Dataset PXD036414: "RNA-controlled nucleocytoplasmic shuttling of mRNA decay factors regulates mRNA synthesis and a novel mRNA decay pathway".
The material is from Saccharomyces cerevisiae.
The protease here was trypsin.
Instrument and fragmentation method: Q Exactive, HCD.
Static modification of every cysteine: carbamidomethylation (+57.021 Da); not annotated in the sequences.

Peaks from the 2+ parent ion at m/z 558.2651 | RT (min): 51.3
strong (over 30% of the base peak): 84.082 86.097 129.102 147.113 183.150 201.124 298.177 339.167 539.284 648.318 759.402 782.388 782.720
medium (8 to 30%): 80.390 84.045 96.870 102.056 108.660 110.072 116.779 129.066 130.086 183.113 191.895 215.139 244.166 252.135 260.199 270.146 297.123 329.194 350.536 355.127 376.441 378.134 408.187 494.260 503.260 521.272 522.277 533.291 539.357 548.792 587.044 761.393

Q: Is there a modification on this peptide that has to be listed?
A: Yes, as follows: cyclisation to pyroglutamate on the N-terminus.

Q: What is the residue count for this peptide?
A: Length: 9 residues.

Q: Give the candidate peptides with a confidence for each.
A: (-17.03)-QNEIDEKEK
ID confidence: 0.98

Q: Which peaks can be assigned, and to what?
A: 147.11 -> y1; 533.29 -> y4; 648.32 -> y5; 761.39 -> y6; 355.13 -> b3; 129.10 -> y1-H2O; 130.09 -> y1-NH3; 84.05 -> a1; 84.08 -> imm. K-NH3; 86.10 -> imm. L/I; 102.06 -> imm. E

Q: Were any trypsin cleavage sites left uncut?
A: Yes; the enzyme missed 1, after K7.

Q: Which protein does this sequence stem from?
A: RNA-binding protein NAB6 (NAB6, Q03735), residues 895 to 903.